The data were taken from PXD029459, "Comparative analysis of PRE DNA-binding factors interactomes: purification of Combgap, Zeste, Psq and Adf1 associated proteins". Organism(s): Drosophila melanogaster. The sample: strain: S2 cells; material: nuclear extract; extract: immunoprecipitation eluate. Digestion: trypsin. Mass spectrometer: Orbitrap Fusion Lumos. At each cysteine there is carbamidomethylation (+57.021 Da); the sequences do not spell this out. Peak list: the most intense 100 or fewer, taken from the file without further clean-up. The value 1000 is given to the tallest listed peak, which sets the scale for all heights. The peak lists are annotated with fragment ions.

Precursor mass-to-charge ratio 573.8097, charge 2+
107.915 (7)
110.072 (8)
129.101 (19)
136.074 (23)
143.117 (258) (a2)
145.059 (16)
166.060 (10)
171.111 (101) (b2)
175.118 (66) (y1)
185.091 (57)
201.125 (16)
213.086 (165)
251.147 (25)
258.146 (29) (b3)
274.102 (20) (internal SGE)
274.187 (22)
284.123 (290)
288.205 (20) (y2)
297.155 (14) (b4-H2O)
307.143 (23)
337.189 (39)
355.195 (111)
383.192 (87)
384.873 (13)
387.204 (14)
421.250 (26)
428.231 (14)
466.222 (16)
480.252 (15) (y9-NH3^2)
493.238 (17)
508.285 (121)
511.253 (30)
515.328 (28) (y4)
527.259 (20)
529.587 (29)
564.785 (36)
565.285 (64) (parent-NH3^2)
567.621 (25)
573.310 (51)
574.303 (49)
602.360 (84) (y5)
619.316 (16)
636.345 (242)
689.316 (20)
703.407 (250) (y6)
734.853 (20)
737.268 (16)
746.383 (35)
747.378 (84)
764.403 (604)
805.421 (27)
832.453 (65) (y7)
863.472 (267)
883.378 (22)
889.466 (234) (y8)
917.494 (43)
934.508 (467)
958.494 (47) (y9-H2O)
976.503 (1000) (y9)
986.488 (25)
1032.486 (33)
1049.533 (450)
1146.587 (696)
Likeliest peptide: AVSGETSNLLR
Confidence: 0.99
Lower-ranked matches: n/a
Modifications: none
Formula: C47H83N15O18
Calculated monoisotopic mass: 1145.6041 Da
Share of listed intensity explained: 34%
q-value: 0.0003
Protein's organism: Drosophila melanogaster
Order not shown by the fragments: A1-V2, N8-L9
Likely interfering peptide: PDAVQQSFVR, charge 2, m/z 573.80; its peaks: 213.086 = b2, 274.187 = y2, 284.123 = b3, 383.192 = b4, 508.285 = y4, 511.253 = b5, 636.345 = y5, 764.403 = y6, 863.472 = y7, 934.508 = y8, 1049.533 = y9